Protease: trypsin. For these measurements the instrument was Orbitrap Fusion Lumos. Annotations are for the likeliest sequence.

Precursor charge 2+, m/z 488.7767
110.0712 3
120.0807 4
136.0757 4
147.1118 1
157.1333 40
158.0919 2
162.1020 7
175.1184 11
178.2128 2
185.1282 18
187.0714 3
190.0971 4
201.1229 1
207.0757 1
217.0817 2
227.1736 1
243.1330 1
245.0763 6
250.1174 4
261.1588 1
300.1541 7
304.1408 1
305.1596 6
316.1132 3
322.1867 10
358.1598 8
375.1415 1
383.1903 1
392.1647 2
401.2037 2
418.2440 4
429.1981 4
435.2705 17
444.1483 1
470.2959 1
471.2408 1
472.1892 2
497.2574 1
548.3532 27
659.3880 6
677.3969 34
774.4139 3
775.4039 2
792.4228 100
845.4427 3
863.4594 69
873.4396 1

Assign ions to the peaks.
y1 +R = 175.12, y2 +F = 322.19, y3 +L = 435.27, y4 +L = 548.35, y5 +E = 677.40, y6 +D = 792.42, y7 +A = 863.46, b2 +LA = 185.13, b3 +D = 300.15, b4 +E = 429.20, y1-NH3 = 158.09, y2-NH3 = 305.16, y3-NH3 = 418.24, y5-H2O = 659.39, y6-H2O = 774.41, y6-NH3 = 775.40, y7-H2O = 845.44, a2 = 157.13, a4 = 401.20, int(AD) = 187.07, int(DE-CO) = 217.08, int(LL) = 227.17, int(EL) = 243.13, int(DE) = 245.08, int(LF) = 261.16, int(ADE) = 316.11, int(DEL) = 358.16, int(DELL) = 471.24, imm(F) = 120.08

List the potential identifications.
{"LADELLFR": 0.99}